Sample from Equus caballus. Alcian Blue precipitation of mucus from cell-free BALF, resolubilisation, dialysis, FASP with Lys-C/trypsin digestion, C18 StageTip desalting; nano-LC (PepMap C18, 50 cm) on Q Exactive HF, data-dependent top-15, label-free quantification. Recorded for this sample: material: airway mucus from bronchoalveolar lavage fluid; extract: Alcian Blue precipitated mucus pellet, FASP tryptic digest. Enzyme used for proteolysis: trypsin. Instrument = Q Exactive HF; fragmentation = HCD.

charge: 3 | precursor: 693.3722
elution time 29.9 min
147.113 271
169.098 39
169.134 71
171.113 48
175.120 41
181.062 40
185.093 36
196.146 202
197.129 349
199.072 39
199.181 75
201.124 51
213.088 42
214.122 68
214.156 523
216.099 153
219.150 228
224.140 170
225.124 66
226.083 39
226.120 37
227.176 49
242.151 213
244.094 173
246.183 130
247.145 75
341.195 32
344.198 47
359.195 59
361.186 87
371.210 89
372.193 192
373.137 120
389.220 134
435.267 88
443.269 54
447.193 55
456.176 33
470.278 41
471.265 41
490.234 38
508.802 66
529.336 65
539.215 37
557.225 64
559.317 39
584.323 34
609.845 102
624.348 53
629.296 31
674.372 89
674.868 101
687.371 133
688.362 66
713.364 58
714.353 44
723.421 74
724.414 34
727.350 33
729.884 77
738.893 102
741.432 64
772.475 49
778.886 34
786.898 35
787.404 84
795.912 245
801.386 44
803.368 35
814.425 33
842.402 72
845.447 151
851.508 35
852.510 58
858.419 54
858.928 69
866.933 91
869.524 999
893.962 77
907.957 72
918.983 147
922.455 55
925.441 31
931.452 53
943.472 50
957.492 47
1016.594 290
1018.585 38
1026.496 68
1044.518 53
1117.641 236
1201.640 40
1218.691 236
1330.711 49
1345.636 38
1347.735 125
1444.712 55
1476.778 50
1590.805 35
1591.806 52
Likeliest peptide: QLFVNEETTFPSRPSVVK [99%]
Chemical formula: C94H148N24O29 | Bond coverage: 13 of 17 | Source protein: Polymeric immunoglobulin receptor (PIGR, A0A9L0T780) | Position in protein: 442-459 | Neutral mass: 2077.095 Da
Annotation: 147.11 y1, 185.09 int PS, 214.12 int VN, 214.16 a2, 216.10 int NE-CO, 219.15 int FV-CO, 224.14 b2-H2O, 225.12 b2-NH3, 226.08 int NE-H2O, 242.15 b2, 244.09 int NE, 246.18 y2, 247.15 int FV, 341.20 int PSR, 361.19 int FVN, 371.21 b3-H2O, 372.19 b3-NH3, 373.14 int NEE, 389.22 b3, 435.27 y8++, 470.28 b4-H2O, 471.27 b4-NH3, 490.23 int FVNE, 508.80 y9++, 529.34 y5, 584.32 b5-H2O, 609.85 y11++, 624.35 int PSRPSV, 674.37 y12++, 674.87 y12++ M+1, 687.37 precursor-H2O+++, 713.36 b6-H2O, 714.35 b6-NH3, 729.88 y13-H2O++, 738.89 y13++, 772.48 y7, 787.40 y14-NH3++, 795.91 y14++, 842.40 b7-H2O, 845.45 y15++, 851.51 y8-H2O, 858.42 b15-H2O++, 858.93 b15-H2O++ M+1, 869.52 y8, 907.96 b16-H2O++, 918.98 y16++, 957.49 b17-H2O++, 1016.59 y9, 1117.64 y10, 1218.69 y11, 1330.71 y12-NH3, 1347.74 y12, 1476.78 y13